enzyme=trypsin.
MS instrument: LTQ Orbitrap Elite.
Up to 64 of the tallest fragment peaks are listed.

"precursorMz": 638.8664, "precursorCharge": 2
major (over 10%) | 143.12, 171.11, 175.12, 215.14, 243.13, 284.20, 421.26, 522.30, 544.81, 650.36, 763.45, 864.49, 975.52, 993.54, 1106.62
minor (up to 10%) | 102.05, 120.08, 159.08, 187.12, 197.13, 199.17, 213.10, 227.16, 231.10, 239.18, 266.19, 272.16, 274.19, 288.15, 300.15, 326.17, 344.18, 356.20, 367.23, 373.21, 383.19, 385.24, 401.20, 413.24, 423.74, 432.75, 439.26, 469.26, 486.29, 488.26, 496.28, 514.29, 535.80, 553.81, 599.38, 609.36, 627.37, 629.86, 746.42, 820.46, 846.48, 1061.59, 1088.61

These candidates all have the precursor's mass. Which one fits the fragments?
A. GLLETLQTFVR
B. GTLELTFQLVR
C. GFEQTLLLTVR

Option A, GLLETLQTFVR. b and y ion matches: 16 for A, 6 for B and 2 for C.

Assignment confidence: very strong
Peaks accounted for:
864.49 y7
993.54 y8
650.36 y5
763.45 y6
143.12 a2
171.11 b2
284.20 b3
1106.62 y9
243.13 internal LE
522.30 y4
975.52 y8-H2O
215.14 internal TL
544.81 y9-H2O^2+
175.12 y1
421.26 y3
344.18 internal LET
274.19 y2
413.24 b4
326.17 internal LET-H2O
385.24 a4
514.29 b5
1088.61 y9-H2O
629.86 p-H2O^2+
496.28 b5-H2O
846.48 y7-H2O
609.36 b6-H2O
486.29 a5
423.74 y7-H2O^2+
553.81 y9^2+
231.10 internal ET
432.75 y7^2+
746.42 y6-NH3
488.26 y8-H2O^2+
627.37 b6
599.38 a6
120.08 immonium F
266.19 b3-H2O
102.05 immonium E
197.13 internal TL-H2O